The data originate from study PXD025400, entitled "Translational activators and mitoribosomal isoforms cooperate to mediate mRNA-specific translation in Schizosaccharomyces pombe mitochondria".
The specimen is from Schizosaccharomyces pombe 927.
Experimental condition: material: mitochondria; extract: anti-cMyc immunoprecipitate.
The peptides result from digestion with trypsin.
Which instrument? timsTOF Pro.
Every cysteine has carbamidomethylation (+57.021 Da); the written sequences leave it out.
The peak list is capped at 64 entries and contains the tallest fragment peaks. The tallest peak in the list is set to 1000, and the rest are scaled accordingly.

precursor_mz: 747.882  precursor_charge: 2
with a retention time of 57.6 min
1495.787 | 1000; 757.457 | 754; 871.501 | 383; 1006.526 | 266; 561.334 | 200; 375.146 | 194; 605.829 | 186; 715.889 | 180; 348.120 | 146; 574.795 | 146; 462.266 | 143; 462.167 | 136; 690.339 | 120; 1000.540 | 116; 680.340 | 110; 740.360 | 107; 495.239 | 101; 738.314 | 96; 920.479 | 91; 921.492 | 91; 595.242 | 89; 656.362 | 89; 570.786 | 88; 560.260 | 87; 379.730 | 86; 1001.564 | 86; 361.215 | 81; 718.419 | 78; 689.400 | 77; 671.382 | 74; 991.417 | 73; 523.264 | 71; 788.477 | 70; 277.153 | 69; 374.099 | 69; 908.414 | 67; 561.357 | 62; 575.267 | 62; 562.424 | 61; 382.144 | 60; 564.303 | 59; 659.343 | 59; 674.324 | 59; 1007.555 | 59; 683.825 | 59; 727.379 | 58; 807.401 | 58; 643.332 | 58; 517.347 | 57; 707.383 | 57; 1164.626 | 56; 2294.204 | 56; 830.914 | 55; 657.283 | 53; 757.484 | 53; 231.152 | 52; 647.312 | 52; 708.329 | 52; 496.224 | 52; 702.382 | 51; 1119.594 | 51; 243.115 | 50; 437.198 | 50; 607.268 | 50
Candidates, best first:
  LYAM[+15.9949]ENPVVTSVR, probability 0.99
Molecular formula: C65H107N17O21S
Bonds covered: 7 of 12
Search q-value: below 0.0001
Protein match: Ubiquinone biosynthesis monooxygenase COQ6, mitochondrial (coq6, Q9Y7Z9)
Protein's organism: Schizosaccharomyces pombe
Precursor neutral mass: 1493.749 Da
Order not shown by the fragments: L1-Y2, A3-M4, P7-V8, S11-R13
Ion assignments: 277.153: b2, 348.120: int. AM[+15.9949]E, 361.215: y3, 382.144: int. YAM[+15.9949], 462.167: int. AM[+15.9949]EN, 462.266: y4, 561.334: y5, 738.314: b6, 757.457: y7, 871.501: y8, 1000.540: y9